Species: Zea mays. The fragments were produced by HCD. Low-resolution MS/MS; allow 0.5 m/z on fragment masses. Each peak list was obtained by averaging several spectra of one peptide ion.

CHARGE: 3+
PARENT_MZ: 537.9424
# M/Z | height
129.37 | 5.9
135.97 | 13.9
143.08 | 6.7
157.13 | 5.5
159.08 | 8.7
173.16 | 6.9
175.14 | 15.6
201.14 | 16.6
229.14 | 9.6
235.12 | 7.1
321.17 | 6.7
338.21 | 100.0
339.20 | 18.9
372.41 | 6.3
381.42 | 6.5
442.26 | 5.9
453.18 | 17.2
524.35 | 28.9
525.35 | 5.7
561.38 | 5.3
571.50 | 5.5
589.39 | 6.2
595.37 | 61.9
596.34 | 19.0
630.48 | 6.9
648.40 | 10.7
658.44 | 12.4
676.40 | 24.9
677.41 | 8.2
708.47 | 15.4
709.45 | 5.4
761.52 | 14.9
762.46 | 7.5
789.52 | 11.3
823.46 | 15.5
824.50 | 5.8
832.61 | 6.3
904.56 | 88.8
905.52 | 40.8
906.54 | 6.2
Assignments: 338.21 is y2; 904.56 is b8; 595.37 is y5; 905.52 is b8 iso1; 524.35 is y4; 676.40 is b6; 596.34 is y5 iso1; 453.18 is y3; 175.14 is y1; 823.46 is y7; 708.47 is y6; 761.52 is a7; 658.44 is b6-H2O; 789.52 is b7; 648.40 is a6; 677.41 is b6 iso1; 321.17 is y2-NH3; 589.39 is b5; 442.26 is b4; 824.50 is y7 iso1; 525.35 is y4 iso1; 157.13 is y1-H2O; 709.45 is y6 iso1; 561.38 is a5
Potential peptides:
* GIRDFSLDIAADYR (0.99)
Modifications: none; Elemental formula: C71H110N20O23; Explained intensity: 79%